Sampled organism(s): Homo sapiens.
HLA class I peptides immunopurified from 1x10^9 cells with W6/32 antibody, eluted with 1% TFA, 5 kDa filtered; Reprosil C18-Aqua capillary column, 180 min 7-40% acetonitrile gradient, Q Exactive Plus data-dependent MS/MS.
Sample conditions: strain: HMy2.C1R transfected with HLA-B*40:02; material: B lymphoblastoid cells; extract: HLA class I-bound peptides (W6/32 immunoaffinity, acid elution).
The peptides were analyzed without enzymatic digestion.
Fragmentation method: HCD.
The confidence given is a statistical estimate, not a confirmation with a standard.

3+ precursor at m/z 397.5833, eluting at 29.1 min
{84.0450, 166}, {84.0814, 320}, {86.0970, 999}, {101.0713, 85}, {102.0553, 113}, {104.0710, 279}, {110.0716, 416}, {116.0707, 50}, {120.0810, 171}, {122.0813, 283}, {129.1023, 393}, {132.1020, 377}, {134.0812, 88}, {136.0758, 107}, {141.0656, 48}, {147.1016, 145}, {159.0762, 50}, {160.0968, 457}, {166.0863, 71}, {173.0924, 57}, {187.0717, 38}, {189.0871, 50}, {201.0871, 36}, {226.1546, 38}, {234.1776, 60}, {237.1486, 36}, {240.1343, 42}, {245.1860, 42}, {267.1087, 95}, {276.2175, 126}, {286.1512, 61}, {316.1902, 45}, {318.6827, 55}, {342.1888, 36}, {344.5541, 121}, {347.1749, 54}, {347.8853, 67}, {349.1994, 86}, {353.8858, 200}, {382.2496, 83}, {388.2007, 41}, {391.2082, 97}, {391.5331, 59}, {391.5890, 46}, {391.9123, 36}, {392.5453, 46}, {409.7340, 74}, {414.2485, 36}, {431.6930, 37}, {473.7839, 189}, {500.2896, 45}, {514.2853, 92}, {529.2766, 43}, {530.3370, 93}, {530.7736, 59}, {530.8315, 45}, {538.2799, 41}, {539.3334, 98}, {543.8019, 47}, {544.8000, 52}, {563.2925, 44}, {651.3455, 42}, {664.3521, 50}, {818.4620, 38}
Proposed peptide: HEARVPKKIL (about even) / KKLSVMMKLL (less likely)
Ion assignments, taking the likeliest candidate: 86.0970: L/I immonium | 110.0716: H immonium | 132.1020: y1 | 84.0814: K-NH3 immonium | 473.7839: b8²⁺ | 84.0450: E-H2O immonium | 102.0553: E immonium | 267.1087: b2 | 409.7340: b7²⁺ | 245.1860: y2 | 818.4620: b7 | 391.9123: precursor-NH3³⁺